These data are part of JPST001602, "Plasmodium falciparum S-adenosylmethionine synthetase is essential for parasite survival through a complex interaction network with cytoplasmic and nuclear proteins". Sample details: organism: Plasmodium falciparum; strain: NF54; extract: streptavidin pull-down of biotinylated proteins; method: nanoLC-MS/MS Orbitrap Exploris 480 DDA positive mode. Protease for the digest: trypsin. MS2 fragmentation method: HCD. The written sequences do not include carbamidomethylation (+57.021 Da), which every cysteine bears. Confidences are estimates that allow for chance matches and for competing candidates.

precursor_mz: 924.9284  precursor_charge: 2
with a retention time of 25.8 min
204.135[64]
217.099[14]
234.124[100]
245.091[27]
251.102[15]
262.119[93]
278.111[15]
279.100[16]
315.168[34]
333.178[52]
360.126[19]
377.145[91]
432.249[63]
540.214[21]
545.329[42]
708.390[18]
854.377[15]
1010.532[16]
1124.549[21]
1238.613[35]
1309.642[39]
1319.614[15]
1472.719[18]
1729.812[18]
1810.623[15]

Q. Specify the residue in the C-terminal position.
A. K, that is, lysine.

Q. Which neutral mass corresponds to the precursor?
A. The expression (m/z − 1.00728) × 2 evaluates to 1847.842 Da.

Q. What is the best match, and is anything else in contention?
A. {"NFDYANNNSTYIVEGK": "99%"}

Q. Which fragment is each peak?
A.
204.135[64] [y2]
217.099[14] [?]
234.124[100] [a2]
245.091[27] [b2-NH3]
251.102[15] [int. DY-CO]
262.119[93] [b2]
278.111[15] [?]
279.100[16] [int. DY]
315.168[34] [y3-H2O]
333.178[52] [y3]
360.126[19] [b3-NH3]
377.145[91] [b3]
432.249[63] [y4]
540.214[21] [b4]
545.329[42] [y5]
708.390[18] [y6]
854.377[15] [?]
1010.532[16] [y9]
1124.549[21] [y10]
1238.613[35] [y11]
1309.642[39] [y12]
1319.614[15] [?]
1472.719[18] [y13]
1729.812[18] [?]
1810.623[15] [?]

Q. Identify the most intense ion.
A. m/z 234.124 is due to a2, that is, the first 2 residues (NF), charge 1+, minus CO.